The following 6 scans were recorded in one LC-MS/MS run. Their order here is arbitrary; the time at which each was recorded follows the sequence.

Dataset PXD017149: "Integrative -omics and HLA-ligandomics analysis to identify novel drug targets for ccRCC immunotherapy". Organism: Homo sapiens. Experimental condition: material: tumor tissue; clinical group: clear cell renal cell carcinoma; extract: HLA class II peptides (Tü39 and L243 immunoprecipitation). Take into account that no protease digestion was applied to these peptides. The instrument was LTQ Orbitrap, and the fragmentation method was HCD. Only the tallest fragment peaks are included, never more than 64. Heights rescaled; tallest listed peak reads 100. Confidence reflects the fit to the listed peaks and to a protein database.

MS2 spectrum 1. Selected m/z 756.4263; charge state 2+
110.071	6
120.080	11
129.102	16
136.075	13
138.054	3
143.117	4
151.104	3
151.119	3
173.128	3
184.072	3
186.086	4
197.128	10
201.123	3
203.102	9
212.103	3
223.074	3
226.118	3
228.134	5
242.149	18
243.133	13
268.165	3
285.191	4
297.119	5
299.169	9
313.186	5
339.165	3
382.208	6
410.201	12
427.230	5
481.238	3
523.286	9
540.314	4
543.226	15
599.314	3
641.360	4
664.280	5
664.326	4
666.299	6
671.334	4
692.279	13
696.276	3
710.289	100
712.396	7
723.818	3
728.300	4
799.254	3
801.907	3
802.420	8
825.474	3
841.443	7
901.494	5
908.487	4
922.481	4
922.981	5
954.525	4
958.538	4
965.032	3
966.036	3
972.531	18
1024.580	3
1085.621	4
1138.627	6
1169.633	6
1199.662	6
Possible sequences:
#1 GALANIAVDKANLEI: 99%
Marked peaks:
110.071	6	?
120.080	11	?
129.102	16	?
136.075	13	?
138.054	3	?
143.117	4	?
151.104	3	?
151.119	3	?
173.128	3	?
184.072	3	?
186.086	4	?
197.128	10	?
201.123	3	?
203.102	9	?
212.103	3	?
223.074	3	?
226.118	3	?
228.134	5	?
242.149	18	b3
243.133	13	y2-18
268.165	3	?
285.191	4	a4
297.119	5	?
299.169	9	internal-LAN
313.186	5	b4
339.165	3	?
382.208	6	?
410.201	12	b5-17
427.230	5	b5
481.238	3	?
523.286	9	b6-17
540.314	4	b6
543.226	15	?
599.314	3	?
641.360	4	?
664.280	5	?
664.326	4	?
666.299	6	?
671.334	4	?
692.279	13	?
696.276	3	?
710.289	100	?
712.396	7	?
723.818	3	?
728.300	4	?
799.254	3	?
801.907	3	?
802.420	8	y7
825.474	3	?
841.443	7	?
901.494	5	y8
908.487	4	?
922.481	4	?
922.981	5	?
954.525	4	y9-18
958.538	4	?
965.032	3	?
966.036	3	?
972.531	18	y9
1024.580	3	b11
1085.621	4	y10
1138.627	6	b12
1169.633	6	?
1199.662	6	y11
Elution time: 73.1 minutes

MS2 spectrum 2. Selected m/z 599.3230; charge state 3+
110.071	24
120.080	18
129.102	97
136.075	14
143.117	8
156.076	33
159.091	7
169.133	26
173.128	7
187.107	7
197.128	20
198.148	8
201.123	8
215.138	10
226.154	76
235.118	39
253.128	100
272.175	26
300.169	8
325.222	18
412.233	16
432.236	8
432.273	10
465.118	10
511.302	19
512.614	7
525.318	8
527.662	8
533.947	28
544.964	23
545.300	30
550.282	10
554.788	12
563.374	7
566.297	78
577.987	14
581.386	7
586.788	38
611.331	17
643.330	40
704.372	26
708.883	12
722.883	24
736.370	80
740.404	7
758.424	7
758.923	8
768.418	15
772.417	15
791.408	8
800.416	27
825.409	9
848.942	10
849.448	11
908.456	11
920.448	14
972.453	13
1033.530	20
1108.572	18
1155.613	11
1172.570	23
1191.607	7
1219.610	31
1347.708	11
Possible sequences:
#1 VPKWISIM[+15.9949]TERSVPH: 99%
Marked peaks:
110.071	24	Imm-H
120.080	18	?
129.102	97	?
136.075	14	?
143.117	8	?
156.076	33	y1
159.091	7	Imm-W
169.133	26	a2
173.128	7	?
187.107	7	?
197.128	20	b2
198.148	8	?
201.123	8	?
215.138	10	?
226.154	76	?
235.118	39	y2-18
253.128	100	y2
272.175	26	?
300.169	8	?
325.222	18	b3
412.233	16	internal-PKW
432.236	8	?
432.273	10	?
465.118	10	?
511.302	19	b4
512.614	7	?
525.318	8	internal-PKWI
527.662	8	?
533.947	28	y13(3+)
544.964	23	?
545.300	30	?
550.282	10	?
554.788	12	y10-64(2+)
563.374	7	?
566.297	78	y14(3+)
577.987	14	prec-64(3+)
581.386	7	?
586.788	38	y10(2+)
611.331	17	y11-64(2+)
643.330	40	y11(2+)
704.372	26	y12-64(2+)
708.883	12	?
722.883	24	b12(2+)
736.370	80	y12(2+)
740.404	7	?
758.424	7	?
758.923	8	?
768.418	15	y13-64(2+)
772.417	15	b13(2+)
791.408	8	y13-18(2+)
800.416	27	y13(2+)
825.409	9	?
848.942	10	y14(2+)
849.448	11	y14(2+) M+1
908.456	11	y8-64
920.448	14	?
972.453	13	y8
1033.530	20	?
1108.572	18	y10-64
1155.613	11	?
1172.570	23	y10
1191.607	7	?
1219.610	31	?
1347.708	11	?
Elution time: 53.7 minutes

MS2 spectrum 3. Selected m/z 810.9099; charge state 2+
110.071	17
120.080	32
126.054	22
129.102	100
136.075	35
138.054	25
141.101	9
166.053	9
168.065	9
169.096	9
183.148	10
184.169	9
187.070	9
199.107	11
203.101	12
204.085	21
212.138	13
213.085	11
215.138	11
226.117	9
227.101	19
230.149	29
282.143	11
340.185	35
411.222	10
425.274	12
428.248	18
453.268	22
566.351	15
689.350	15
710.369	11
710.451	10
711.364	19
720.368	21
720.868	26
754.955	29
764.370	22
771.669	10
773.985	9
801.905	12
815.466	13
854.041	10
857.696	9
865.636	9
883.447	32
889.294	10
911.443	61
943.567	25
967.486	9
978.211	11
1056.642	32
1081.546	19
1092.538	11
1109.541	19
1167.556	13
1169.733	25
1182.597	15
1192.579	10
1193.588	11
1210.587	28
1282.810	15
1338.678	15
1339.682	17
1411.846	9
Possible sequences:
#1 ERMFLSFPTTKTY: 98%
Marked peaks:
110.071	17	?
120.080	32	Imm-F
126.054	22	?
129.102	100	?
136.075	35	Imm-Y
138.054	25	?
141.101	9	?
166.053	9	?
168.065	9	?
169.096	9	?
183.148	10	?
184.169	9	?
187.070	9	?
199.107	11	?
203.101	12	?
204.085	21	?
212.138	13	?
213.085	11	?
215.138	11	?
226.117	9	?
227.101	19	?
230.149	29	?
282.143	11	?
340.185	35	?
411.222	10	y3
425.274	12	?
428.248	18	internal-PTTK
453.268	22	?
566.351	15	?
689.350	15	?
710.369	11	y6
710.451	10	?
711.364	19	b12-18(2+)
720.368	21	b12(2+)
720.868	26	b12(2+) M+1
754.955	29	?
764.370	22	b6
771.669	10	?
773.985	9	?
801.905	12	prec-18(2+)
815.466	13	?
854.041	10	?
857.696	9	?
865.636	9	?
883.447	32	a7
889.294	10	?
911.443	61	b7
943.567	25	?
967.486	9	?
978.211	11	?
1056.642	32	?
1081.546	19	a9
1092.538	11	?
1109.541	19	b9
1167.556	13	?
1169.733	25	?
1182.597	15	a10
1192.579	10	b10-18
1193.588	11	b10-18 M+1
1210.587	28	b10
1282.810	15	?
1338.678	15	b11
1339.682	17	b11 M+1
1411.846	9	?
Looks chimeric with: IPEIIIKVRGTQVVG/2 at m/z 811.50, with b3 340.19, b4 453.27, b5 566.35, y8 815.47, y9 943.57, y10 1056.64, y11 1169.73, y12 1282.81
Elution time: 66.1 minutes

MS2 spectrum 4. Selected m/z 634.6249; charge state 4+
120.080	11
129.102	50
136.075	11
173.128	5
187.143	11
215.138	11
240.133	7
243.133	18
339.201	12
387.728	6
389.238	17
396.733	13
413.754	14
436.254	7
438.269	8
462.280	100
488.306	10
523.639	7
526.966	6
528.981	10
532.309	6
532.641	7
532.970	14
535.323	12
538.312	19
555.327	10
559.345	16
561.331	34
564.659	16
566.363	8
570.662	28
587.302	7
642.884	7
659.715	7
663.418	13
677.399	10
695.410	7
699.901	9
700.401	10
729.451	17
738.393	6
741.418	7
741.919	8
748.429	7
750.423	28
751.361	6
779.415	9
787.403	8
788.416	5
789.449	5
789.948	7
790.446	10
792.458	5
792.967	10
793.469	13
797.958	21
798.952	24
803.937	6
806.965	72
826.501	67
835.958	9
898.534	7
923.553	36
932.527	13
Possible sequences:
#1 ITDKEKAEKLKQSLPPGLAVKEL: 99%
Marked peaks:
120.080	11	?
129.102	50	?
136.075	11	?
173.128	5	?
187.143	11	a2
215.138	11	b2
240.133	7	?
243.133	18	y2-18
339.201	12	internal-PGLA
387.728	6	?
389.238	17	y3
396.733	13	?
413.754	14	y8(2+)
436.254	7	internal-PPGLA
438.269	8	internal-PGLAV
462.280	100	y9(2+)
488.306	10	y4
523.639	7	?
526.966	6	?
528.981	10	?
532.309	6	?
532.641	7	?
532.970	14	?
535.323	12	internal-PPGLAV
538.312	19	b14(3+)
555.327	10	?
559.345	16	y5
561.331	34	?
564.659	16	?
566.363	8	internal-PGLAVK
570.662	28	b15(3+)
587.302	7	b5
642.884	7	b11(2+)
659.715	7	b18(3+)
663.418	13	?
677.399	10	?
695.410	7	?
699.901	9	?
700.401	10	?
729.451	17	y7
738.393	6	?
741.418	7	b13-18(2+)
741.919	8	b13-18(2+) M+1
748.429	7	?
750.423	28	b13(2+)
751.361	6	?
779.415	9	?
787.403	8	?
788.416	5	?
789.449	5	?
789.948	7	?
790.446	10	?
792.458	5	?
792.967	10	?
793.469	13	?
797.958	21	b14-18(2+)
798.952	24	?
803.937	6	?
806.965	72	b14(2+)
826.501	67	y8
835.958	9	?
898.534	7	?
923.553	36	y9
932.527	13	b17(2+)
Elution time: 54.1 minutes

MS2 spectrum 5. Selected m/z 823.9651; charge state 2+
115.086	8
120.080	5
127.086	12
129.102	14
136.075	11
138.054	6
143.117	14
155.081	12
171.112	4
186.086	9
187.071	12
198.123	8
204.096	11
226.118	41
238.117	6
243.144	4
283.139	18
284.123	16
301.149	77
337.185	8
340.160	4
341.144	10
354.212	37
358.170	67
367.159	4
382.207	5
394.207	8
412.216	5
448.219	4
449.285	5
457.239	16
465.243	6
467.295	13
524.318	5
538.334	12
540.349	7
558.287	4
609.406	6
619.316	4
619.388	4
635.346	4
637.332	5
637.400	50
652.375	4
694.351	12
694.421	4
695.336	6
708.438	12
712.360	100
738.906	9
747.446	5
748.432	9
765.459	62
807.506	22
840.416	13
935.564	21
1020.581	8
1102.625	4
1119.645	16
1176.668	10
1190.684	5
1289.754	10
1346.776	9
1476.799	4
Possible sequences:
#1 GIPQKIAVQPGTVGPQG: 99%
Marked peaks:
115.086	8	?
120.080	5	?
127.086	12	internal-PG-28
129.102	14	?
136.075	11	?
138.054	6	?
143.117	14	a2
155.081	12	internal-PG
171.112	4	b2
186.086	9	y2-18
187.071	12	y2-17
198.123	8	internal-PQ-28
204.096	11	y2
226.118	41	internal-PQ
238.117	6	?
243.144	4	?
283.139	18	y3-18
284.123	16	y3-17
301.149	77	y3
337.185	8	?
340.160	4	y4-18
341.144	10	y4-17
354.212	37	internal-PQK
358.170	67	y4
367.159	4	?
382.207	5	internal-VQPG
394.207	8	?
412.216	5	internal-PGTVG
448.219	4	?
449.285	5	?
457.239	16	y5
465.243	6	?
467.295	13	internal-IPQK
524.318	5	b5
538.334	12	internal-PQKIA
540.349	7	?
558.287	4	y6
609.406	6	a6
619.316	4	?
619.388	4	b6-18
635.346	4	?
637.332	5	?
637.400	50	b6
652.375	4	?
694.351	12	y8-18
694.421	4	?
695.336	6	y8-17
708.438	12	b7
712.360	100	y8
738.906	9	y15(2+)
747.446	5	?
748.432	9	?
765.459	62	?
807.506	22	b8
840.416	13	y9
935.564	21	b9
1020.581	8	?
1102.625	4	?
1119.645	16	?
1176.668	10	?
1190.684	5	b12
1289.754	10	b13
1346.776	9	b14
1476.799	4	y15
Elution time: 54.8 minutes

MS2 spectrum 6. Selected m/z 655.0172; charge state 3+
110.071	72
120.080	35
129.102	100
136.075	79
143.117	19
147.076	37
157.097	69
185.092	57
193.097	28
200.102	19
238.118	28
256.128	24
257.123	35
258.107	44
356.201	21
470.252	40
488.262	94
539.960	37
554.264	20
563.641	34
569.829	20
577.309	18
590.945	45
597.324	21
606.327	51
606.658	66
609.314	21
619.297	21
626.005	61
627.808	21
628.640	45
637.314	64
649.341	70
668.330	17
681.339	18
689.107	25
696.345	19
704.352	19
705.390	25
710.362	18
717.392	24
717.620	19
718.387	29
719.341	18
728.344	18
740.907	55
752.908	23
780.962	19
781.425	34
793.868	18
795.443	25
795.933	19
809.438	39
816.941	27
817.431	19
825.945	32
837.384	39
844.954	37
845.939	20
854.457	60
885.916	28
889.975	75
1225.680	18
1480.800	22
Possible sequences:
#1 SPAGSKLRLVEAAEAHAQQ: 99%
Marked peaks:
110.071	72	Imm-H
120.080	35	?
129.102	100	?
136.075	79	?
143.117	19	?
147.076	37	y1
157.097	69	a2
185.092	57	b2
193.097	28	?
200.102	19	?
238.118	28	b3-18
256.128	24	b3
257.123	35	y2-18
258.107	44	y2-17
356.201	21	?
470.252	40	?
488.262	94	?
539.960	37	?
554.264	20	y5
563.641	34	?
569.829	20	b11(2+)
577.309	18	?
590.945	45	?
597.324	21	?
606.327	51	?
606.658	66	?
609.314	21	?
619.297	21	?
626.005	61	y18(3+)
627.808	21	?
628.640	45	?
637.314	64	?
649.341	70	prec-17(3+)
668.330	17	?
681.339	18	?
689.107	25	?
696.345	19	?
704.352	19	?
705.390	25	b14(2+)
710.362	18	?
717.392	24	?
717.620	19	?
718.387	29	y13(2+)
719.341	18	?
728.344	18	?
740.907	55	b15(2+)
752.908	23	?
780.962	19	?
781.425	34	?
793.868	18	?
795.443	25	?
795.933	19	?
809.438	39	b16(2+)
816.941	27	y15-18(2+)
817.431	19	y15-17(2+)
825.945	32	y15(2+)
837.384	39	?
844.954	37	b17(2+)
845.939	20	y16-17(2+)
854.457	60	y16(2+)
885.916	28	?
889.975	75	y17(2+)
1225.680	18	?
1480.800	22	b15
Elution time: 46.8 minutes